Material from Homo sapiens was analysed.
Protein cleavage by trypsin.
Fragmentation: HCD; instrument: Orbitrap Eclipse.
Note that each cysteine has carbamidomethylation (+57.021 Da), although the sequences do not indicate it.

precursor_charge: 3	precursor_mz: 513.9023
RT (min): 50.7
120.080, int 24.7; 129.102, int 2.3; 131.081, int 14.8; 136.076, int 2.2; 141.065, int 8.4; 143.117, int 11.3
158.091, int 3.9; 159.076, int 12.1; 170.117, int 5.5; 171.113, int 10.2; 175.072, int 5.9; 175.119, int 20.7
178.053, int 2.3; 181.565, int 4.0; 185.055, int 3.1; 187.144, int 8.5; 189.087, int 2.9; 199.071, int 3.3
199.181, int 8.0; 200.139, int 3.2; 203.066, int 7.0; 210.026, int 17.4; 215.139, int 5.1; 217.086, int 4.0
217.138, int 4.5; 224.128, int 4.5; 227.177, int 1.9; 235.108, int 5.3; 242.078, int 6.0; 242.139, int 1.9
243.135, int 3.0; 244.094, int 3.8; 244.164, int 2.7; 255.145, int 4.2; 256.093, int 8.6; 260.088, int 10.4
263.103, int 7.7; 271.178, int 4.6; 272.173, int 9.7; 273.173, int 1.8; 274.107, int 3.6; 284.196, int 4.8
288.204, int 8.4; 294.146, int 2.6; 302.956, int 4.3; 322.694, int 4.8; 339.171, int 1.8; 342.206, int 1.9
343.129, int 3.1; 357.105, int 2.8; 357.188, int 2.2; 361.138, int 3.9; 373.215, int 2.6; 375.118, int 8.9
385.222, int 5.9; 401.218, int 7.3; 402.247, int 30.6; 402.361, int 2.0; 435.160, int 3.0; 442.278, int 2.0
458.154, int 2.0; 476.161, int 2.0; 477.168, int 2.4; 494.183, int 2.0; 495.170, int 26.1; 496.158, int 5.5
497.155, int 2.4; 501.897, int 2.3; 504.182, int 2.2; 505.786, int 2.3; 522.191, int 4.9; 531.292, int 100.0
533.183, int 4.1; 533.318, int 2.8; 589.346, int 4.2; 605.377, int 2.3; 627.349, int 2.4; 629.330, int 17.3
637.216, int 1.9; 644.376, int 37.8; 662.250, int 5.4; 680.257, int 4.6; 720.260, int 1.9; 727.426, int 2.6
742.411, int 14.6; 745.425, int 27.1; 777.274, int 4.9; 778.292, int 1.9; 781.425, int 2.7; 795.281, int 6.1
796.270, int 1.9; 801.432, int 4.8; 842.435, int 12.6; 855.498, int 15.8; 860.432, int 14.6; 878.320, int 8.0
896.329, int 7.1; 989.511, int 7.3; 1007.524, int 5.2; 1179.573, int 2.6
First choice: GTDSGDFDTLENLR
Match confidence: 0.99
Close rivals: n/a
Molecular formula: C63H98N18O27; Error: +0.1 ppm; Explained intensity: 62%; Bond coverage: 11 of 13; Species: Homo sapiens; Precursor neutral mass: 1538.685 Da; Order not shown by the fragments: G1-T2, G5-D6
Fragment assignments: 175.119 = y1, 288.204 = y2, 402.247 = y3, 531.292 = y4, 644.376 = y5, 322.694 = y5++, 745.425 = y6, 373.215 = y6++, 1007.524 = y8, 1179.573 = y10, 159.076 = b2, 274.107 = b3, 361.138 = b4, 533.183 = b6, 680.257 = b7, 795.281 = b8, 896.329 = b9, 158.091 = y1-NH3, 271.178 = y2-NH3, 385.222 = y3-NH3, 627.349 = y5-NH3, 842.435 = y7-H2O, 989.511 = y8-H2O, 141.065 = b2-H2O, 256.093 = b3-H2O, 343.129 = b4-H2O, 662.250 = b7-H2O, 777.274 = b8-H2O, 878.320 = b9-H2O, 131.081 = a2, 175.072 = DS-CO internal, 185.055 = DS-H2O internal, 187.144 = TL-CO internal, 203.066 = DS internal, 215.139 = TL internal, 235.108 = DF-CO internal, 242.078 = DSG-H2O internal, 243.135 = LE internal, 244.094 = EN internal, 260.088 = DSG internal, 263.103 = DF internal, 375.118 = DSGD internal, 120.080 = F immonium
Likely co-fragmented peptide: AVLLDLEPR (2+, m/z 513.30): 171.113 = b2, 272.173 = y2, 284.196 = b3, 401.218 = y3, 629.330 = y5, 742.411 = y6, 855.498 = y7